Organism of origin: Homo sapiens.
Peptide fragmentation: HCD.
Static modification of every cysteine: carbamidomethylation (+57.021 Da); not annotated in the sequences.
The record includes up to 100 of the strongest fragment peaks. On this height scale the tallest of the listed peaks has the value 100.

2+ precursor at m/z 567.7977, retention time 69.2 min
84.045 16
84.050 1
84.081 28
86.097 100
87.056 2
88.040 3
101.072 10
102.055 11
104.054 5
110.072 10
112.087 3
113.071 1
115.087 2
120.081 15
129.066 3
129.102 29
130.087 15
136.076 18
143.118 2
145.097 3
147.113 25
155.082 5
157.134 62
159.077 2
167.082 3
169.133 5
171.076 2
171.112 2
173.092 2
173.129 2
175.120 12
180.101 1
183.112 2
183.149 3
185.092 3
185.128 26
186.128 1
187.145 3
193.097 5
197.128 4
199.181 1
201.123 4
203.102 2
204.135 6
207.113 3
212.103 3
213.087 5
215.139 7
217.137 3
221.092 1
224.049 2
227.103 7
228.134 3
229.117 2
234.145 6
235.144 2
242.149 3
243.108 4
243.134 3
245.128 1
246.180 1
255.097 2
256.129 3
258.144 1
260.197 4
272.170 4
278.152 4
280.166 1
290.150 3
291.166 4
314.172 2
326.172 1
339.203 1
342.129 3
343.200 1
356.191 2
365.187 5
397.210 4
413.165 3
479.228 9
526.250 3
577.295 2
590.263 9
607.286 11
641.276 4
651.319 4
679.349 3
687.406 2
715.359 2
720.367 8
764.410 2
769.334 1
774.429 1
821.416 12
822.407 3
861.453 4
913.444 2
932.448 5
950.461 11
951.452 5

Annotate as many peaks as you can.
84.045 → imm. E-H2O
84.081 → imm. K-NH3
86.097 → imm. L/I
87.056 → imm. N
101.072 → imm. Q
102.055 → imm. E
104.054 → imm. M
129.102 → y1-H2O
130.087 → y1-NH3
147.113 → y1
157.134 → a2
185.128 → b2
187.145 → int TI-CO
197.128 → int TI-H2O
215.139 → int TI
234.145 → y2
242.149 → int IQ
243.108 → int QN
243.134 → int LE
314.172 → b3
343.200 → int TIQ
356.191 → int IQN
365.187 → y3
397.210 → b4-H2O
479.228 → y4
590.263 → y5-NH3
607.286 → y5
720.367 → y6
821.416 → y7
932.448 → y8-H2O
950.461 → y8

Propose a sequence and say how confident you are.
ALETIQNMSK
Estimated confidence: 99%
Alternatives: none close

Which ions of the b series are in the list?
b2 and b3.

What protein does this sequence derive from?
26S proteasome non-ATPase regulatory subunit 11 (PSMD11, O00231), residues 400 to 409.

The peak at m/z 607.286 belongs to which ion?
That peak, m/z 607.286, is y5: the last 5 residues (QNMSK), charge 1+.